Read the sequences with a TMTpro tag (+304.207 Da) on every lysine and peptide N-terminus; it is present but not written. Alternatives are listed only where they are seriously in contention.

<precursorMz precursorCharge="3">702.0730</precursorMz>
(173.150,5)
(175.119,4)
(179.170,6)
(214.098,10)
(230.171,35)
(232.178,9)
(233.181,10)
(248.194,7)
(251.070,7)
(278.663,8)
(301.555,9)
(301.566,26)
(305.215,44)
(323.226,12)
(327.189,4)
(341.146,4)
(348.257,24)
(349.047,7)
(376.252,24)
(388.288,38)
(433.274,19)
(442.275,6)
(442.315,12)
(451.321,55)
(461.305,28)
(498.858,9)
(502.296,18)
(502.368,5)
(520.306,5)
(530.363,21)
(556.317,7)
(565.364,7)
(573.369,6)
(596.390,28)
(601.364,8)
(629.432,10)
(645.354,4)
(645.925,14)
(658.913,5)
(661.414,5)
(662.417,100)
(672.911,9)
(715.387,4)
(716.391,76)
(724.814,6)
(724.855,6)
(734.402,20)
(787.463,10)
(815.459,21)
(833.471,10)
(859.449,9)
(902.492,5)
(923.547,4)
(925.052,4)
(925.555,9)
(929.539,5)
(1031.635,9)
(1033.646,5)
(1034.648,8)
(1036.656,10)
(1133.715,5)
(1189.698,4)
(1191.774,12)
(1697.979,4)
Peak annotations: y1 +K = 451.321, y2 +N = 565.364, y3 +P = 662.417, y5 +PK = 1191.774, y5 2+ = 596.390, y6 2+ +V = 645.925, b1 +A = 376.252, b2 +G = 433.274, b3-H3PO4 = 502.296, b4-H3PO4 = 601.364, b5-H3PO4 = 716.391, b6-H3PO4 = 815.459, b8-H3PO4 2+ = 672.911, a1 = 348.257, int PK-CO = 502.368, int PK = 530.363, int VPK = 629.432, cleaved tag = 305.215
Call: AGS[Phospho]VDVPKPNK, probability 0.99
Chemical formula: C72[13C]21H158N17[15N]6O28P; Theoretical neutral mass: 2103.1911 Da; Taxon: Mus musculus; Observed mass: 2103.197 Da; Order not shown by the fragments: S3-D5, P7-K8

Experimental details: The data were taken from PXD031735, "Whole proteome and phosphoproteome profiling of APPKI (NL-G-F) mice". Sample source (organism): Mus musculus. Sample conditions: material: brain. Proteolysis was carried out with trypsin. The instrument was Q Exactive HF, and the fragmentation method was HCD.